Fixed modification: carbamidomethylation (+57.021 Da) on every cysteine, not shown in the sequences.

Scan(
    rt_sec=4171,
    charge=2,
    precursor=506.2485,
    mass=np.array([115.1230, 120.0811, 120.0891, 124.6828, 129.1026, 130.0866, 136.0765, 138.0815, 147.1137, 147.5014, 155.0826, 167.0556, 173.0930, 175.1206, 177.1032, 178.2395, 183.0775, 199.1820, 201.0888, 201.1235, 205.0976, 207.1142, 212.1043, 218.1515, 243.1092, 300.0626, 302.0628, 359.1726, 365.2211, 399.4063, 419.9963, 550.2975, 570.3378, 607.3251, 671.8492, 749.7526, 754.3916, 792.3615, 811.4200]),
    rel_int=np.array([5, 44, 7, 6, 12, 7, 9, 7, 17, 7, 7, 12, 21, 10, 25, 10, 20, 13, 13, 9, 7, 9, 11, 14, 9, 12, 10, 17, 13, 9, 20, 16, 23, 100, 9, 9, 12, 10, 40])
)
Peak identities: y1 +K at 147.1137; y2 +A at 218.1515; y3 +F at 365.2211; y5 +GQ at 550.2975; y6 +G at 607.3251; y7 +F at 754.3916; y8 +G at 811.4200; b2 +EA at 201.0888; y1-H2O at 129.1026; y1-NH3 at 130.0866; y2-NH3 at 201.1235; b2-H2O at 183.0775; a2 at 173.0930; int(GF-CO) at 177.1032; int(GF) at 205.0976; int(GGQ) at 243.1092; immonium F at 120.0811
Match: EAGFGGQFAK
Confidence: almost certain
Calculated mass: 1010.4821 Da; Precursor mass error: +0.3 ppm; Share of listed intensity explained: 62%; Bond coverage: 7 of 9; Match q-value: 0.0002; Protein match: Probable maleylacetoacetate isomerase (gst-42, Q18938); Observed mass: 1010.482 Da

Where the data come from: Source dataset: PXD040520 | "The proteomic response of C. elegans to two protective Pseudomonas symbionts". Source species: Caenorhabditis elegans. Cleaved with trypsin. The instrument in this experiment was Orbitrap Fusion Lumos; ions were fragmented by HCD.